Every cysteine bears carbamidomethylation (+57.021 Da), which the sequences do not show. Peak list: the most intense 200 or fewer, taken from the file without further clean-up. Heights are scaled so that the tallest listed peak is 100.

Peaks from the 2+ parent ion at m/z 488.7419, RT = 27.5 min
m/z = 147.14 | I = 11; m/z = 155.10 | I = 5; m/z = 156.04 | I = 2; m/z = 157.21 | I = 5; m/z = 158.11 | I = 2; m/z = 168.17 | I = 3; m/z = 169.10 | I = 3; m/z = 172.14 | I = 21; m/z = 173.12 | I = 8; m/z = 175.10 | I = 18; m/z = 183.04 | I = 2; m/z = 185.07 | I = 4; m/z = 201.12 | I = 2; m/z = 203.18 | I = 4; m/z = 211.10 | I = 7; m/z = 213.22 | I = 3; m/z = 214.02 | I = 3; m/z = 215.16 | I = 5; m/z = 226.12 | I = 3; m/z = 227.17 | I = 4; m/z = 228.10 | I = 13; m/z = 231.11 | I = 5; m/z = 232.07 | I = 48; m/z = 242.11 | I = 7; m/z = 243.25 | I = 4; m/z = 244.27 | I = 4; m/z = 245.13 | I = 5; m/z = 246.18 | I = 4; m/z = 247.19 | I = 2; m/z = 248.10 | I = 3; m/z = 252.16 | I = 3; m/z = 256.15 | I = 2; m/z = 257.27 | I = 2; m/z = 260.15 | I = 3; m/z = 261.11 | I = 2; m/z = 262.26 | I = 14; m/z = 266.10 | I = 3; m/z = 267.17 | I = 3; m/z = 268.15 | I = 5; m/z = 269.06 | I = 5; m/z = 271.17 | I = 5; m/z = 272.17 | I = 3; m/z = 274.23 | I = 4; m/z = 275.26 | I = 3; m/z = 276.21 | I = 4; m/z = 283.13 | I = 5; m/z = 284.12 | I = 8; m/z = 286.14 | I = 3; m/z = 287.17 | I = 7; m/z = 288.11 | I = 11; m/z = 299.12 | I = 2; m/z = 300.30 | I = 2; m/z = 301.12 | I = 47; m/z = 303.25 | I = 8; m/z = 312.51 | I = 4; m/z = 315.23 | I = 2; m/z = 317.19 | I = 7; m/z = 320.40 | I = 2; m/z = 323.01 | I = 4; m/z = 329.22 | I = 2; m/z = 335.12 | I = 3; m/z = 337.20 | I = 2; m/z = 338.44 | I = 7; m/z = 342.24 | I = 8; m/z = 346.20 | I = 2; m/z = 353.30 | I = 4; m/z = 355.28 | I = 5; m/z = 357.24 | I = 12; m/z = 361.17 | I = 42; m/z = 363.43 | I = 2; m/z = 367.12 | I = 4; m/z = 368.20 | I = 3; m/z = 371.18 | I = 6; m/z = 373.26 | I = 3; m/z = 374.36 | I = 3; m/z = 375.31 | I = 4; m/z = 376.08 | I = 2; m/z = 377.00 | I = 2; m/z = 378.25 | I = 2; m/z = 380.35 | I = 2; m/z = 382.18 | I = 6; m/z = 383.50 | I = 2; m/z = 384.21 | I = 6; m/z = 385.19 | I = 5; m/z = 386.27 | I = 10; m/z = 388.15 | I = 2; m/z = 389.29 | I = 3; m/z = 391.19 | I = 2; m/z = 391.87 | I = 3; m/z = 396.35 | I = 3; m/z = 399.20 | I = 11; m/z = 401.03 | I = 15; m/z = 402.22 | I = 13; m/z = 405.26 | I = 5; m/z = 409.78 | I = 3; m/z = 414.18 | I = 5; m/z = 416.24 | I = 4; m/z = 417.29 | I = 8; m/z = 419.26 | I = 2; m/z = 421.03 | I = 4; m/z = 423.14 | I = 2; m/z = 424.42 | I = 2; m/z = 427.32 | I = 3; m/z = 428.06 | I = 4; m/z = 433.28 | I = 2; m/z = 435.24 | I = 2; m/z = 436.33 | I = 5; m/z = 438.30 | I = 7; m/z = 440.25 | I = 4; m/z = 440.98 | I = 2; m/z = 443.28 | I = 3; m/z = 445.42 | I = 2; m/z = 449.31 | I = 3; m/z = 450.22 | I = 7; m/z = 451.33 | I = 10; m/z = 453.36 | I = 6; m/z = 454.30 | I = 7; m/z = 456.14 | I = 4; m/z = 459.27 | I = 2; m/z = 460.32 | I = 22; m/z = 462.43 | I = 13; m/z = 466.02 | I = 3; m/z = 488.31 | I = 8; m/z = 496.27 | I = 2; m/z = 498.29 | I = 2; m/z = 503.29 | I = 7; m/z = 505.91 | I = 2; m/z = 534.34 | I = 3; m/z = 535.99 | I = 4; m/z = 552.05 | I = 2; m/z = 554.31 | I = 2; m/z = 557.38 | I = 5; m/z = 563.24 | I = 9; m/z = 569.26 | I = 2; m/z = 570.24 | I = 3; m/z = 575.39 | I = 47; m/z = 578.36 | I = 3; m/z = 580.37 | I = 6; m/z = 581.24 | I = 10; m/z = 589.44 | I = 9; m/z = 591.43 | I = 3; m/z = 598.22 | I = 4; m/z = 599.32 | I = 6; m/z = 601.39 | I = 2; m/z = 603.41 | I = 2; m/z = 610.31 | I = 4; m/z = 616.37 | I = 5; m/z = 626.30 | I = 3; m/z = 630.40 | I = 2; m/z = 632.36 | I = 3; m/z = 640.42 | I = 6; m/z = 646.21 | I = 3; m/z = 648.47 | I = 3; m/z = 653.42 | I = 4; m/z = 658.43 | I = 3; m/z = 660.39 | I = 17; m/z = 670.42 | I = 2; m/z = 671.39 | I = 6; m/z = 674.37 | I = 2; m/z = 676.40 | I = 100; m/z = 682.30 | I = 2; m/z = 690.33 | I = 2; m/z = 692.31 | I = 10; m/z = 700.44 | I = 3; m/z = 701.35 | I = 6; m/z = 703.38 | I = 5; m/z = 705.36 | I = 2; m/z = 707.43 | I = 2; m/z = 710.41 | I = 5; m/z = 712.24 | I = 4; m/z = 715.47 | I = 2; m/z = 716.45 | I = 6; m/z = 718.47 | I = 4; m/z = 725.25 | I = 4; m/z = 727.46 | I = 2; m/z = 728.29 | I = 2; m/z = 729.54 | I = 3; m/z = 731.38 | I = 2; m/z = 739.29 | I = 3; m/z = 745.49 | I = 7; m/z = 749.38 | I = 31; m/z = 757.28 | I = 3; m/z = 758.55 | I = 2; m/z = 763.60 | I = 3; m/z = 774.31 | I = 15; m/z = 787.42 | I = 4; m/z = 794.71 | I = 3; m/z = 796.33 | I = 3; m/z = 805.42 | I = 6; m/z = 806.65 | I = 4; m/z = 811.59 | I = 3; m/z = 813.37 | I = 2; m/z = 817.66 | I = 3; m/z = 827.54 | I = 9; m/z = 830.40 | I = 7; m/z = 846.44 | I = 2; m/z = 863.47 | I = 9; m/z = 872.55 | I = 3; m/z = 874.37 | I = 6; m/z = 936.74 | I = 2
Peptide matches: {"NGETTLEGR": "99%"}
Chemical formula: C38H65N13O17; Error: +7.3 ppm; Intensity explained: 32%; Neutral mass: 975.469 Da; Order not fixed by the main ion series: N1-G2
Assigned peaks: y1 (175.10), y2 (232.07), y3 (361.17), y5 (575.39), y5^2 (288.11), y6 (676.40), y7 (805.42), b2 (172.14), b3 (301.12), b4 (402.22), b5 (503.29), b6 (616.37), b2-NH3 (155.10), b3-H2O (283.13), b3-NH3 (284.12), b4-H2O (384.21), b6-NH3 (599.32)

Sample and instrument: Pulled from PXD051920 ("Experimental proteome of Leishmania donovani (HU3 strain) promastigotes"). Taxonomy: Leishmania donovani. Experimental condition: strain: HU3; material: promastigote cells; time: mid-logarithmic growth phase; medium: RPMI with 10% fetal bovine serum and hemin. enzyme=trypsin. Instrument used: LTQ Orbitrap Velos. The fragment scans are low resolution (about ±0.5 m/z).